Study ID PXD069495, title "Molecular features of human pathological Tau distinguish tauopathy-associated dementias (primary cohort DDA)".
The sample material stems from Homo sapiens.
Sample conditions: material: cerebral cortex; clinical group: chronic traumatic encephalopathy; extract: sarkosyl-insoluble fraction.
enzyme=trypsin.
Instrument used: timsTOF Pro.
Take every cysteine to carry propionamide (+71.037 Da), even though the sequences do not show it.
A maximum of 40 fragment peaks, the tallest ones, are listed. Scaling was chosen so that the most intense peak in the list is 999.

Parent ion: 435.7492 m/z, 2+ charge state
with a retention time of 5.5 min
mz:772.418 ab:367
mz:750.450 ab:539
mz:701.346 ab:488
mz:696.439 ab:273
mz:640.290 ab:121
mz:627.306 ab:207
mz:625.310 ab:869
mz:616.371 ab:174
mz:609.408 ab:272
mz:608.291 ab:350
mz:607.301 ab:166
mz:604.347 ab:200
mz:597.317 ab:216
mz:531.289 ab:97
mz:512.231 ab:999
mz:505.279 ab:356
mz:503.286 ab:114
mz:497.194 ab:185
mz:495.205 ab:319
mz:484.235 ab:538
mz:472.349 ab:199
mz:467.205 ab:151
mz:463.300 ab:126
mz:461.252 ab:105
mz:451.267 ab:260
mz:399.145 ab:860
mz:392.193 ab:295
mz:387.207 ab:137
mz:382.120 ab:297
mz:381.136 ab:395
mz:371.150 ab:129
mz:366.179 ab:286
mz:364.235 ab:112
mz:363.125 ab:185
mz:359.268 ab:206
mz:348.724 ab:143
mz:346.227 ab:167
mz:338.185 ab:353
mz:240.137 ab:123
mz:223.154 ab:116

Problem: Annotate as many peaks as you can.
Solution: 338.19 internal-SHL, 348.72 y6++, 359.27 y3, 364.24 internal-HLL, 371.15 a3, 381.14 b3-H2O, 399.15 b3, 451.27 internal-SHLL, 463.30 internal-HLLV, 472.35 y4, 484.24 a4, 512.23 b4, 597.32 a5, 607.30 b5-H2O, 609.41 y5, 625.31 b5, 696.44 y6

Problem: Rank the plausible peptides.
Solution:
1) CSHLLVK, high, 99%

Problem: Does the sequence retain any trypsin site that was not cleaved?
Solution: None were missed.

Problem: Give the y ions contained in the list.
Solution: y3, y4, y5 and y6.

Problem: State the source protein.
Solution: Peptidyl-prolyl cis-trans isomerase NIMA-interacting 1 (PIN1, Q13526), residues 57 to 63.